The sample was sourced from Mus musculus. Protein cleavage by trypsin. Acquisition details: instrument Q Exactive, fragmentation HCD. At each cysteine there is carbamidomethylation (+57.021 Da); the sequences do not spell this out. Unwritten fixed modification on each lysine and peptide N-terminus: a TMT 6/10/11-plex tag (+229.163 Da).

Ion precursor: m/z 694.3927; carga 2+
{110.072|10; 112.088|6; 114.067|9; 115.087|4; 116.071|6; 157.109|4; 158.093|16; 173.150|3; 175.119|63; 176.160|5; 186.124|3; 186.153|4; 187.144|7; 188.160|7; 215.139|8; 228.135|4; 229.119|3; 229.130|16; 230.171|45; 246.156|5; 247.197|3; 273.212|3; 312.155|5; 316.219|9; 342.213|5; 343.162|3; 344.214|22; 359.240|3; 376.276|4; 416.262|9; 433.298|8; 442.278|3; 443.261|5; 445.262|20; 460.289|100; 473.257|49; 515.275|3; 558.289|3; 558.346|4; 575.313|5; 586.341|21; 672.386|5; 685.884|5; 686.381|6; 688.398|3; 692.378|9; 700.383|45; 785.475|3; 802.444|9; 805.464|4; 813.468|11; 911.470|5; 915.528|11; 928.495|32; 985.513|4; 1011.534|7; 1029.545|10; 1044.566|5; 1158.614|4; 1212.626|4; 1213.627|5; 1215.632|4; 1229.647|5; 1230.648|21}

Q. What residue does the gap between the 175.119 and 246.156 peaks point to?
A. Peak-to-peak difference 71.037; matches alanine (A), residue mass 71.037.

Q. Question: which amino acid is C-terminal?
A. Arginine, i.e. R.

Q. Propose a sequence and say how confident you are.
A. NEINIDTLAR
Match confidence: high

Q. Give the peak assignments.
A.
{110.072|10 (n/a); 112.088|6 (immonium R-NH3); 114.067|9 (n/a); 115.087|4 (n/a); 116.071|6 (n/a); 157.109|4 (y1-H2O); 158.093|16 (y1-NH3); 173.150|3 (n/a); 175.119|63 (y1); 176.160|5 (n/a); 186.124|3 (n/a); 186.153|4 (n/a); 187.144|7 (int. TL-CO); 188.160|7 (n/a); 215.139|8 (int. TL); 228.135|4 (int. IN); 229.119|3 (int. ID); 229.130|16 (y2-NH3); 230.171|45 (whole tag); 246.156|5 (y2); 247.197|3 (n/a); 273.212|3 (n/a); 312.155|5 (n/a); 316.219|9 (a1); 342.213|5 (y3-NH3); 343.162|3 (int. NID); 344.214|22 (b1); 359.240|3 (y3); 376.276|4 (n/a); 416.262|9 (n/a); 433.298|8 (n/a); 442.278|3 (y4-H2O); 443.261|5 (y4-NH3); 445.262|20 (a2); 460.289|100 (y4); 473.257|49 (b2); 515.275|3 (n/a); 558.289|3 (y5-NH3); 558.346|4 (a3); 575.313|5 (y5); 586.341|21 (b3); 672.386|5 (a4); 685.884|5 (prec-NH3 2+); 686.381|6 (prec-NH3 2+ 13C); 688.398|3 (y6); 692.378|9 (n/a); 700.383|45 (b4); 785.475|3 (a5); 802.444|9 (y7); 805.464|4 (n/a); 813.468|11 (b5); 911.470|5 (b6-NH3); 915.528|11 (y8); 928.495|32 (b6); 985.513|4 (n/a); 1011.534|7 (b7-H2O); 1029.545|10 (b7); 1044.566|5 (y9); 1158.614|4 (n/a); 1212.626|4 (n/a); 1213.627|5 (n/a); 1215.632|4 (n/a); 1229.647|5 (n/a); 1230.648|21 (n/a)}

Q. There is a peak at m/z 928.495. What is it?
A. It is b6 at m/z 928.495: the first 6 residues (NEINID), charge 1+.

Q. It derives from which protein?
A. ER membrane protein complex subunit 1 (Emc1, Q8C7X2), residues 522 to 531.

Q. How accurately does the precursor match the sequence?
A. With a calculated m/z of 694.3908, the error comes to +2.8 ppm.

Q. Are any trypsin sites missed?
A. No.